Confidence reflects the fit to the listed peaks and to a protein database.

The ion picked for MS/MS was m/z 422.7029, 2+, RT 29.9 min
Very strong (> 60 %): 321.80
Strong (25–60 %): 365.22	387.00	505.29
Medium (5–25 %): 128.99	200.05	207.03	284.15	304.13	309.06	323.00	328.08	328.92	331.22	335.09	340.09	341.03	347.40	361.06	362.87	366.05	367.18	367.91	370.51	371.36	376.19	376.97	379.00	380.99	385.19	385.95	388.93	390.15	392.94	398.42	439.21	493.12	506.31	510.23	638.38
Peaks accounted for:
* 207.03 = y2
* 335.09 = y3
* 505.29 = y5
* 321.80 = y6²⁺
* 365.22 = y7²⁺
* 340.09 = b3
* 439.21 = b4
* 510.23 = b5
* 638.38 = b6
* 385.19 = b7²⁺
* 506.31 = y5+i
First choice: DSHVAKMG, 99%
Modifications: none
Theoretical neutral mass: 843.3909 Da
Precursor mass error: +0.4 ppm
Intensity explained: 47%
Bonds covered: 7 of 7
Source protein: Hypoxanthine-guanine phosphoribosyltransferase (hpt1, O13917)
Location: 195-202
Order taken from the database: none

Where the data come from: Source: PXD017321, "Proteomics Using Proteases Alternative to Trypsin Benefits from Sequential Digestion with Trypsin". Organism: Schizosaccharomyces pombe OY26. Sample conditions: strain: oy26; material: whole cell lysate; extract: in-gel digest with AspN. Cleaved with Asp-N. Fragment spectra were generated by CID and measured on LTQ Orbitrap Elite. MS2 resolution: low (0.5 m/z tolerance).